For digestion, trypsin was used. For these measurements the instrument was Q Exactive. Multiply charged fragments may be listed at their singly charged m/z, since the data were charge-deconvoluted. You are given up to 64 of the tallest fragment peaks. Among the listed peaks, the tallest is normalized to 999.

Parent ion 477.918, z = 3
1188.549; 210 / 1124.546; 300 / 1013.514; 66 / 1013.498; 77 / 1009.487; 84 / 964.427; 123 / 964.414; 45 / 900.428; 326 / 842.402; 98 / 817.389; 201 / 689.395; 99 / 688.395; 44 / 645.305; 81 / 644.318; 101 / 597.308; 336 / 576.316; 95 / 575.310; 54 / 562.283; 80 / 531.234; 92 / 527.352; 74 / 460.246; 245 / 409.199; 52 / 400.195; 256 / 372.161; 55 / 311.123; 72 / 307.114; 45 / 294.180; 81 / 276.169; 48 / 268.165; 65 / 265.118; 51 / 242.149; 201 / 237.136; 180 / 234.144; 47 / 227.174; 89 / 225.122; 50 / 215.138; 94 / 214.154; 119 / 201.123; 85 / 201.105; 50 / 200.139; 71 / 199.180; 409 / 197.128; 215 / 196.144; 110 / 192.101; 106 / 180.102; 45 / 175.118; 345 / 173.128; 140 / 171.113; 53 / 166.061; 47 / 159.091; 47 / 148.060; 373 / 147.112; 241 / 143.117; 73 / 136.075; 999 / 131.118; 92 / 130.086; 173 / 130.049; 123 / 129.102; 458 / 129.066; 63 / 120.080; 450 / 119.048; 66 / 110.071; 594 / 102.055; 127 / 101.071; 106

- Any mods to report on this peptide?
  Yes. The peptide carries the following: oxidation on M5.

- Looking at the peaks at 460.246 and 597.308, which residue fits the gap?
  The distance between the peaks is 137.062, which fits the residue mass of histidine (H), 137.059.

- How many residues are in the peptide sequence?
  A total of 12 residues.

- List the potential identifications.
  ILQIM(+15.99)GYHGLDR
Certainty: 0.99

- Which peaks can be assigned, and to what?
  Imm-Q	101.07
Imm-H	110.07
Imm-Y	136.08
y1	175.12
a2	199.18
b2	227.17
y7-H2O++	400.20
y7++	409.20
y4	460.25
y5	597.31
y7	817.39
y8-CH4SO	900.43
y8	964.43
y9-CH4SO	1013.51
y10-NH3	1188.55

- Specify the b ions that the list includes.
  b2.